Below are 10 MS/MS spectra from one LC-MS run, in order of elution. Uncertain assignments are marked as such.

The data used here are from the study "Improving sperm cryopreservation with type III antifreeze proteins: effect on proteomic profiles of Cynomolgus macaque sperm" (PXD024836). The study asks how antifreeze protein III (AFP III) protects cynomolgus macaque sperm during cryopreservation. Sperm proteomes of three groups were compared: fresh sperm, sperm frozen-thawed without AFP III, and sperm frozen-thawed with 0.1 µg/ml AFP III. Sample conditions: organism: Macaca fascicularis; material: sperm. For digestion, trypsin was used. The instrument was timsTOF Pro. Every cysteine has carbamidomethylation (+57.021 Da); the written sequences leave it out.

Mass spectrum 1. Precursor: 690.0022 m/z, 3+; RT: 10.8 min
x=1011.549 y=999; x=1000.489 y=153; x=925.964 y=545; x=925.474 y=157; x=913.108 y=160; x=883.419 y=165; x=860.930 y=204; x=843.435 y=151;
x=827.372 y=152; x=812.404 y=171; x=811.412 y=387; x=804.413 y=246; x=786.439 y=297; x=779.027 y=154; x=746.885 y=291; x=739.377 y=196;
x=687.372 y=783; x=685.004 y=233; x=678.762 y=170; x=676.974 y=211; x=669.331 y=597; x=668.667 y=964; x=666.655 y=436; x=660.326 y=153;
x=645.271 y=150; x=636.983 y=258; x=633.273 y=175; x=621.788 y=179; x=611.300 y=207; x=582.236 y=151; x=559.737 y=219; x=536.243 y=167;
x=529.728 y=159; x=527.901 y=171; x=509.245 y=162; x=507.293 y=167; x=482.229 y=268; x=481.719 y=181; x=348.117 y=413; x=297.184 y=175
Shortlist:
#1 AM[Oxidation]EVESHEKPQVAEALQR (good)
Mods: oxidation on M2 | Matched intensity: 44% | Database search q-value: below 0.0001
Peak annotations: b3 = 348.117; int(SHEK) = 482.229; b11-NH3^2 = 633.273; prec-CH4SO^3 = 668.667; y6 = 687.372; y13^2 = 746.885; y7 = 786.439; y14^2 = 811.412; b16^2 = 883.419; y16^2 = 925.474; y9 = 1011.549

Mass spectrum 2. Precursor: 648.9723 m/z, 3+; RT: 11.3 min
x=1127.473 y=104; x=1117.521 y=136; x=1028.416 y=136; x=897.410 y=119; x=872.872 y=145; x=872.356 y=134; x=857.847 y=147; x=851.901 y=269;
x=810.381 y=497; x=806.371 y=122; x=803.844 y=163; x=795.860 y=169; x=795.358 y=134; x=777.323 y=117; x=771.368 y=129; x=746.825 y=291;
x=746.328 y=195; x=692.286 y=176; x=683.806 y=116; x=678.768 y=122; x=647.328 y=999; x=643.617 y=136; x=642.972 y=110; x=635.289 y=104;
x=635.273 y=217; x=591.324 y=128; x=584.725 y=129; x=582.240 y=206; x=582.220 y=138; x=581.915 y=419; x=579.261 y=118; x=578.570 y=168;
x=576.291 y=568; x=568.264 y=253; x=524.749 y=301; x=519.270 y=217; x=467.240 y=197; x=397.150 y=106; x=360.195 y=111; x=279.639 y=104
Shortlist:
#1 DKLPHQVDDSYAGPSTSK (firm)
Mods: none | Matched intensity: 54% | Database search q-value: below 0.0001
Peak annotations: b6^2 = 360.195; b8^2 = 467.240; y5 = 519.270; b9^2 = 524.749; b10^2 = 568.264; y6 = 576.291; b5 = 591.324; prec-H2O^3 = 642.972; y7 = 647.328; int(PHQVDD) = 692.286; y14^2 = 746.328; y14^2 isotope = 746.825; y8 = 810.381; y9 = 897.410; b10-H2O = 1117.521; y11 = 1127.473

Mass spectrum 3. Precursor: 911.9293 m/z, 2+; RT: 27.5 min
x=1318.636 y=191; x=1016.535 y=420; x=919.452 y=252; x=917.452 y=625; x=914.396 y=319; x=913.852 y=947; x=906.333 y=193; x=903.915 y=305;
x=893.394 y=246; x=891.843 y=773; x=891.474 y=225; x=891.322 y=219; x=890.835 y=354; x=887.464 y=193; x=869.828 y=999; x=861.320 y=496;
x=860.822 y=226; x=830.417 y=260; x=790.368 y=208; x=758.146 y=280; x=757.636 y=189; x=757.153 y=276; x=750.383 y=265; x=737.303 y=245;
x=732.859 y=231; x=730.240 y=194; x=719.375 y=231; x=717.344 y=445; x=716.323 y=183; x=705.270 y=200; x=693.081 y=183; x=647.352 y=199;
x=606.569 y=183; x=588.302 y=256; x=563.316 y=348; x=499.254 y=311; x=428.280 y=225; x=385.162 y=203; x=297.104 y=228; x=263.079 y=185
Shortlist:
#1 YCIGNQAVSLENQQAK (good)
Mods: only the fixed ones | Matched intensity: 18% | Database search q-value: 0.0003
Peak annotations: y5 = 588.302; y6 = 717.344; y14^2 = 750.383; y15^2 = 830.417; y8 = 917.452; y9 = 1016.535

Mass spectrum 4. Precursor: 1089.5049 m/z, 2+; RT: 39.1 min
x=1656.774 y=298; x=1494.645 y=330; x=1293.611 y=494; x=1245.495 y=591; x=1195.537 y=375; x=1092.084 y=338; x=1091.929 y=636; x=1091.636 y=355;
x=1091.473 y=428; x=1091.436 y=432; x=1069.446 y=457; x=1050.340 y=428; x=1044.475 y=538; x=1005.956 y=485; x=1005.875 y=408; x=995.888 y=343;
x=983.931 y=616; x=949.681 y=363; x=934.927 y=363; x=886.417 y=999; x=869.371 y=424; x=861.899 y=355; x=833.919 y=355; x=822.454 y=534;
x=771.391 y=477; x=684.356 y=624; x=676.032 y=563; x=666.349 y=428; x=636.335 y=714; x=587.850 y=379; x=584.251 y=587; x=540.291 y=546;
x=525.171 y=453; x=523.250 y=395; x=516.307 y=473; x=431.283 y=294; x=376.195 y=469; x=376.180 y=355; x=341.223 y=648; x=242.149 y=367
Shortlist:
#1 VLQAQGSSDPEDESVLFSNR (good)
Mods: none | Matched intensity: 32% | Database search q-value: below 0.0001
Peak annotations: b3 = 341.223; y3 = 376.195; y4 = 523.250; y5 = 636.335; b7-H2O = 666.349; b7 = 684.356; b8 = 771.391; y7 = 822.454; b9 = 886.417; y10 = 1195.537; y13 = 1494.645

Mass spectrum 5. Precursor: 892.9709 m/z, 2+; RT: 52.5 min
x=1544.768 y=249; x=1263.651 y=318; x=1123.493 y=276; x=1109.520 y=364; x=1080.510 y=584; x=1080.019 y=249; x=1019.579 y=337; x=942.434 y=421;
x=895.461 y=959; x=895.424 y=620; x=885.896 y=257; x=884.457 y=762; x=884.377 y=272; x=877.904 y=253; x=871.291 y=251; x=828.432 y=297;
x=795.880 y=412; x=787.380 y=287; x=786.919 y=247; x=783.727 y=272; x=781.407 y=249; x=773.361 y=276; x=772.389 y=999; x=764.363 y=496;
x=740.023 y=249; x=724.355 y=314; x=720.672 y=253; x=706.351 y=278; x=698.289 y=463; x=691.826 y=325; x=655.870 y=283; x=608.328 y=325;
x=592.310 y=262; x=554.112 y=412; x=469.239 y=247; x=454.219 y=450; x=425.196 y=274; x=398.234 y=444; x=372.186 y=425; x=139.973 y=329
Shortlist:
#1 KLPIEQFYYLTQNK (tentative)
Peak annotations: y3-NH3 = 372.186; y12^2 = 772.389; prec-NH3^2 = 884.457

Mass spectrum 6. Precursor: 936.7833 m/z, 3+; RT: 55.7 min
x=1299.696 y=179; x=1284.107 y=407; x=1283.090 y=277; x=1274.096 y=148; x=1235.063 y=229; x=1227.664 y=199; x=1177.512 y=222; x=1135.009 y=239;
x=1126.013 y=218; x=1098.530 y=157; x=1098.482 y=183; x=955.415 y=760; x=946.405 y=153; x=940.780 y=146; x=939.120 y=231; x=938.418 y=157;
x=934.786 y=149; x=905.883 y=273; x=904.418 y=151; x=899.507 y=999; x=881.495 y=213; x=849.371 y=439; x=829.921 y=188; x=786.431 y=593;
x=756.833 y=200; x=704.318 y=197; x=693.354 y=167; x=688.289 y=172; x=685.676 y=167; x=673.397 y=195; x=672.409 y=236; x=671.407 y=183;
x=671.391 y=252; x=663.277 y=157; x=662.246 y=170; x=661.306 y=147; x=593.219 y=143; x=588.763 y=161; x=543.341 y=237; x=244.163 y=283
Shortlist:
#1 KTEGSTGTSSVDWSSADNVLDGASLVPK (good)
Mods: none | Matched intensity: 53% | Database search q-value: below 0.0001
Peak annotations: y2 = 244.163; y5 = 543.341; b7 = 661.306; y7 = 671.407; y14^2 = 693.354; y8 = 786.431; y16^2 = 829.921; b9 = 849.371; y9-H2O = 881.495; y9 = 899.507; b18^2 = 905.883; b19-H2O^2 = 946.405; b19^2 = 955.415; y12 = 1227.664; b26-H2O^2 = 1274.096; b26^2 = 1283.090

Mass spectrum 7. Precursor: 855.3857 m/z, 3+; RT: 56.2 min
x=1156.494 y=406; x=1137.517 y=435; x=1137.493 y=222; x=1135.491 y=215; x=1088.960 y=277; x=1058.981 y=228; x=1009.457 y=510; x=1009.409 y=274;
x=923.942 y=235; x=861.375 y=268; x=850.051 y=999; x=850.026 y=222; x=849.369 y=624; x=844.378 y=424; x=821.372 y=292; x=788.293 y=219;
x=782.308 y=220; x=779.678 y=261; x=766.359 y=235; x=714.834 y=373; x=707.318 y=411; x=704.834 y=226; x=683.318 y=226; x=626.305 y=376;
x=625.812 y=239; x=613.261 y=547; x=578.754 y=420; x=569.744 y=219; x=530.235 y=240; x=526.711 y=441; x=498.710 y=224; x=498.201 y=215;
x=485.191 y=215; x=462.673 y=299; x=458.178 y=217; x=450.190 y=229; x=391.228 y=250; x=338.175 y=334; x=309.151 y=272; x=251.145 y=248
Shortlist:
#1 QTMSHDSQAVASALQSCFSHLMK (good)
Mods: only the fixed ones | Matched intensity: 39% | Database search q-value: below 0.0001
Peak annotations: y3 = 391.228; b8^2 = 458.178; b9-NH3^2 = 485.191; b11-H2O^2 = 569.744; b11^2 = 578.754; b12-H2O^2 = 613.261; y10^2 = 625.812; y12^2 = 704.834; prec-H2O^3 = 849.369; y17-H2O^2 = 923.942; y8 = 1009.457; y19^2 = 1058.981; b21-NH3^2 = 1135.491; y9 = 1137.517; b11 = 1156.494

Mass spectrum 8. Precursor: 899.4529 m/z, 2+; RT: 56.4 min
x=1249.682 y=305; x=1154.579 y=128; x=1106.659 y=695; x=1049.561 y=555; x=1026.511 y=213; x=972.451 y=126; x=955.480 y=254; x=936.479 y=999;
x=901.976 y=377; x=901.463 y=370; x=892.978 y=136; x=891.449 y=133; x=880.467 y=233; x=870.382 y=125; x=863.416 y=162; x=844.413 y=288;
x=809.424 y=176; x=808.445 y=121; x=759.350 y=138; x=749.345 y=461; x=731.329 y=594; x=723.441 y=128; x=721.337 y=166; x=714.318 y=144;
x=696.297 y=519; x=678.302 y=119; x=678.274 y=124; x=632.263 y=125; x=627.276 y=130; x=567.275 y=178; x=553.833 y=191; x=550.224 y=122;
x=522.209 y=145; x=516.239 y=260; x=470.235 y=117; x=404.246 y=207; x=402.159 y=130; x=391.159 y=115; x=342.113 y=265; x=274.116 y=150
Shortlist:
#1 FDQSATVLGAQIFTSGR (good)
Mods: none | Matched intensity: 39% | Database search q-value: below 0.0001
Peak annotations: b3 = 391.159; int(DQSA) = 402.159; y5 = 567.275; b6-H2O = 632.263; b7-H2O = 731.329; b7 = 749.345; y7 = 808.445; b8-H2O = 844.413; y9 = 936.479; y10 = 1049.561; y12 = 1249.682

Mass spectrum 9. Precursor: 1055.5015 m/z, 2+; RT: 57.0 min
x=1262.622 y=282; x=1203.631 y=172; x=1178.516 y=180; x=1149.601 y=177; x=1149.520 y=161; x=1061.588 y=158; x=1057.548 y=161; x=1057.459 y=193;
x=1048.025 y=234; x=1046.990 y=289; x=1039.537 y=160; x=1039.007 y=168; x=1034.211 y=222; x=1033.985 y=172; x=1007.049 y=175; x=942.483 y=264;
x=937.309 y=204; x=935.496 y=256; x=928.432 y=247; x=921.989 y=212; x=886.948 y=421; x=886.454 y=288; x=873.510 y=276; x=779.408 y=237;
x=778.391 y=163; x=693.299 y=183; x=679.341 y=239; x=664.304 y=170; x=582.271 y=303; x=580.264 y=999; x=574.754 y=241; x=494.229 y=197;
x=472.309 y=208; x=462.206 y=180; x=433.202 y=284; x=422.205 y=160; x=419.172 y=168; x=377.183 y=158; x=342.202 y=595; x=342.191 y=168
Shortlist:
#1 GM[Oxidation]SLNLESDNVGVVVFGNDK (tentative)
Peak annotations: y4 = 433.202; y5 = 580.264; y6 = 679.341; prec-NH3^2 = 1046.990; y12 = 1262.622

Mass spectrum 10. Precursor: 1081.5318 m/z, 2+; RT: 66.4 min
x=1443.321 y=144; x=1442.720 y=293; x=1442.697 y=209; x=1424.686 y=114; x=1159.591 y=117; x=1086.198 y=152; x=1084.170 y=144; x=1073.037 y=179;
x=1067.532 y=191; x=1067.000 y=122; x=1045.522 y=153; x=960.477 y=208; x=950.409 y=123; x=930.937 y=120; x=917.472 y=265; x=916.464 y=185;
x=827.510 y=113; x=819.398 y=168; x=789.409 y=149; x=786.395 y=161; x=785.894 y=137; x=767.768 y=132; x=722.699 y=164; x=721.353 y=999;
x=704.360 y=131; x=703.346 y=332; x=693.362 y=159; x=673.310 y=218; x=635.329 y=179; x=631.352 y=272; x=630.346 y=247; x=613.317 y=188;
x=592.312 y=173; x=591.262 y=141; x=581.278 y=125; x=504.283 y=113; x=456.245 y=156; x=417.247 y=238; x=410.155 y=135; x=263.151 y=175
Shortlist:
#1 MSLIFEPADLEQASPATVSR (tentative)
Peak annotations: int(PATVS) = 456.245; b5 = 592.312; y6-NH3 = 613.317; y6 = 630.346; a6 = 693.362; b6-H2O = 703.346; b6 = 721.353; y15^2 = 785.894; y15^2 isotope = 786.395; y9 = 916.464; y10 = 1045.522; prec-NH3^2 = 1073.037; y14-NH3 = 1424.686